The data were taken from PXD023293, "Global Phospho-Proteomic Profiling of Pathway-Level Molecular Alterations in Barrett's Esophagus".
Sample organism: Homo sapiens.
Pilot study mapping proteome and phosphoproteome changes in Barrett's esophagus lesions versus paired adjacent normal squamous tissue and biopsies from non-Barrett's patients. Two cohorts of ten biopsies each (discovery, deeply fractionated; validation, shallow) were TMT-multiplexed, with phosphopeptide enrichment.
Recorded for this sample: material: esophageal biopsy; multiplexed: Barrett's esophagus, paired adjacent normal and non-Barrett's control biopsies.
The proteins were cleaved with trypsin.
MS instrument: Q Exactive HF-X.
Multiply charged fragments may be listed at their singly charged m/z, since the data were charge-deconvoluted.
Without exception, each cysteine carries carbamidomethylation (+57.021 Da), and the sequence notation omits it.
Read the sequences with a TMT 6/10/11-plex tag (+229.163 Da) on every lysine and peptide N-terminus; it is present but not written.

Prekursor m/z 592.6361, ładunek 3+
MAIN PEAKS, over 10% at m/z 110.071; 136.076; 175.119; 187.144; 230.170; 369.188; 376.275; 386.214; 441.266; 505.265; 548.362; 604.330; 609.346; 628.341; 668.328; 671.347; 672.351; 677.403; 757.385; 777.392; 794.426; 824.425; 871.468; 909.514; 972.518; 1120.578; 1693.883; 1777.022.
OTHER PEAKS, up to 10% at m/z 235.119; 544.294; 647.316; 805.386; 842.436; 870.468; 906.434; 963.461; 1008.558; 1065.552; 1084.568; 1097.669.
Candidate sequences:
1) M(+15.99)GAYHTIELEPNR: near certain
PTMs: oxidation on M1
Molecular formula: C74[13C]4H123N20[15N]O24S
Error: -0.6 ppm
Explained intensity: 56%
Cleavages seen: 8 of 12
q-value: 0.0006
Protein: Protein pelota homolog (PELO, Q9BRX2)
Species: Homo sapiens
Observed mass: 1774.886 Da
Peak identities:
- 175.12: y1
- 386.21: y3
- 628.34: y5
- 757.39: y6
- 870.47: y7
- 505.27: b3
- 668.33: b4
- 805.39: b5
- 906.43: b6
- 369.19: y3-NH3
- 441.27: b3-CH4SO
- 604.33: b4-CH4SO
- 842.44: b6-CH4SO
- 1084.57: b8-CH4SO
- 777.39: a5
- 110.07: imm H
- 136.08: imm Y
- 230.17: whole tag